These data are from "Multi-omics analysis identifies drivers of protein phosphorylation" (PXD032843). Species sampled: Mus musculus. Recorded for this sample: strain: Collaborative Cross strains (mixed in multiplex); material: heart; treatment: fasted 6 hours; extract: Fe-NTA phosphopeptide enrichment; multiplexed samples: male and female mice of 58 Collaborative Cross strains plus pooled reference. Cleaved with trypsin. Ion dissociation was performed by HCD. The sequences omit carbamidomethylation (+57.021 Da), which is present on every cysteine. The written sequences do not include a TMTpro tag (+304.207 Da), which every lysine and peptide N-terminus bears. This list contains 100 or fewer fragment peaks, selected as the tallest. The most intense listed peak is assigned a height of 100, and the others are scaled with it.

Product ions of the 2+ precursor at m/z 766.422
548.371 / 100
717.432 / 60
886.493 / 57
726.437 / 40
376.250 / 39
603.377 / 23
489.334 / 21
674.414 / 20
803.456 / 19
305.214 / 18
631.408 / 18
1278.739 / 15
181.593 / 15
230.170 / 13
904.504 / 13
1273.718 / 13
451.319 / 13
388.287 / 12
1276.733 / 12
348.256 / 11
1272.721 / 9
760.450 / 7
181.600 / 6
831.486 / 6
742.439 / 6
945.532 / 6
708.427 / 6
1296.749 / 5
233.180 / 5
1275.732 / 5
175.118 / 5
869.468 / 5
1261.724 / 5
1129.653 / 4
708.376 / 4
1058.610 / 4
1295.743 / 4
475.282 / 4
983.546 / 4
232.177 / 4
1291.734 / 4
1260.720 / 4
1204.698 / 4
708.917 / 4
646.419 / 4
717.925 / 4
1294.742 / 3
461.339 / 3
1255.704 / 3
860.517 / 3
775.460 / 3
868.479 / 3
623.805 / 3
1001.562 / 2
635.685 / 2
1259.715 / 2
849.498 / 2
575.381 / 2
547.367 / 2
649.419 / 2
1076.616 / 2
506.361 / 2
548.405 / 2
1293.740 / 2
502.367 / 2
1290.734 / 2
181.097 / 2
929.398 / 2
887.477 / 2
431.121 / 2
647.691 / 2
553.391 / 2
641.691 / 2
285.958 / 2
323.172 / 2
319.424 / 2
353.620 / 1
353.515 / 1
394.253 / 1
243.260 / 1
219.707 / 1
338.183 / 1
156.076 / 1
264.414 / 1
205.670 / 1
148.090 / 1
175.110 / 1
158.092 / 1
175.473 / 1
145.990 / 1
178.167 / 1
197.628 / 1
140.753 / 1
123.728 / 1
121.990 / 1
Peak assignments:
- y1, 451.319
- y2, 548.371
- b1, 376.250
- b2, 489.334
- b3, 603.377
- b4, 674.414
- b5, 803.456
- y3-H3PO4, 631.408
- y4-H3PO4, 760.450
- y5-H3PO4, 831.486
- y6-H3PO4, 945.532
- y7-H3PO4, 1058.610
- b6-H3PO4, 886.493
- b7-H3PO4, 983.546
- a1, 348.256
- a2, 461.339
- a3, 575.381
- a4, 646.419
- a5, 775.460
- precursor-H3PO4 2+, 717.432
- cleaved tag, 305.214
Candidate: ALNAET[Phospho]PK (confident)
Modifications: phosphorylation on T6
Monoisotopic mass: 1530.8304 Da
Explained intensity: 58%
Bonds covered: 7 of 7
Source protein: 7SK snRNA methylphosphate capping enzyme (Mepce, Q8K3A9)
Location: 183-190
Species: Mus musculus
Order taken from the database: none